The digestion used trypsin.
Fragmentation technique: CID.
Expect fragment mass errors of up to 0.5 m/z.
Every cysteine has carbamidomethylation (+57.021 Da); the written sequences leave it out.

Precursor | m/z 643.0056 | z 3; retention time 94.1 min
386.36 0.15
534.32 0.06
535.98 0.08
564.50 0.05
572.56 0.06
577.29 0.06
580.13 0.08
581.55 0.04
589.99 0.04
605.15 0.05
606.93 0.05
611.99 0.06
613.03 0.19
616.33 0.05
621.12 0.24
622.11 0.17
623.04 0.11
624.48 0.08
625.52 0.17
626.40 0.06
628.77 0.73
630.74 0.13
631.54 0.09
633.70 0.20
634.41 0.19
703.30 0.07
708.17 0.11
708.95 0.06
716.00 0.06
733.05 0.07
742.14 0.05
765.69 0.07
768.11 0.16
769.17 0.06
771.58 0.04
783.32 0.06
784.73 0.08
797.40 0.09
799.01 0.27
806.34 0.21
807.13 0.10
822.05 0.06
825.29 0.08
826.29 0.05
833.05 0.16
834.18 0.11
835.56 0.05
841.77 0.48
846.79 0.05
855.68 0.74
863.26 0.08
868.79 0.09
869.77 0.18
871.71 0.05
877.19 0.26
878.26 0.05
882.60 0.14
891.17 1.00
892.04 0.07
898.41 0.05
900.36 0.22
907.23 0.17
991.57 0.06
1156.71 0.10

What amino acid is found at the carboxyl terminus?
K, lysine.

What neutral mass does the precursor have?
(m/z − 1.00728) × 3 = 1925.995 Da.

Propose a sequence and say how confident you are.
[+43.0058]-AMAYRFPFENRAVLAK
Confidence: fairly high, 85%

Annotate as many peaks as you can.
891.17 = b(15)²⁺; 855.68 = b(14)²⁺; 841.77 = y(14)²⁺; 799.01 = b(13)²⁺; 900.36 = y(8); 806.34 = y(13)²⁺; 907.23 = y(15)²⁺; 386.36 = y(7)²⁺; 1156.71 = b(9); 783.32 = b(6); 771.58 = y(7)

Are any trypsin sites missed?
2, on the C-terminal side of R5 and R11.